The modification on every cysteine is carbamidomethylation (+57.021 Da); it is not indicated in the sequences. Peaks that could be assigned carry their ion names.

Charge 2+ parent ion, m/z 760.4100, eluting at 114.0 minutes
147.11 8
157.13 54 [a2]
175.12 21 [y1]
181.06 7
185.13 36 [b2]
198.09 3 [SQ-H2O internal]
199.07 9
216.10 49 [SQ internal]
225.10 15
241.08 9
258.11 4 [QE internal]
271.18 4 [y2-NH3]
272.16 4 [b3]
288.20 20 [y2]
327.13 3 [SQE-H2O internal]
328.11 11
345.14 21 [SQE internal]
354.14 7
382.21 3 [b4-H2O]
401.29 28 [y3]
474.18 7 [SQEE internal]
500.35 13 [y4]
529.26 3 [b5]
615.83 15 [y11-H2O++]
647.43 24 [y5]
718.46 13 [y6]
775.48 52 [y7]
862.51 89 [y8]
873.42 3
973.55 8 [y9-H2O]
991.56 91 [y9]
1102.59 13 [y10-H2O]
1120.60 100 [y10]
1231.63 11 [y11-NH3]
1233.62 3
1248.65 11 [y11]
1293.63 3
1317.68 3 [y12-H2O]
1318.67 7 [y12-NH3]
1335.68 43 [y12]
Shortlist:
#1 AISQEESGAFVLLR (confidence 0.99)
Monoisotopic mass: 1518.8042 Da
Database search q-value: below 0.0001
Measured neutral mass: 1518.805 Da
Order not shown by the fragments: A1-I2

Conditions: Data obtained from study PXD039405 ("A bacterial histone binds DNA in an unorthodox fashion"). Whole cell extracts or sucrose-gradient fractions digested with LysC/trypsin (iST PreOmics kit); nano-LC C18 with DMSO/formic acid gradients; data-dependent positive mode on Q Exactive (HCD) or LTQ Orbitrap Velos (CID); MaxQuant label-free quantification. Sample conditions: organism: Bdellovibrio bacteriovorus; material: cells; extract: whole cell extract; method: Q Exactive, HCD, 120 min gradient. The protease used was trypsin. Peptides were fragmented with HCD.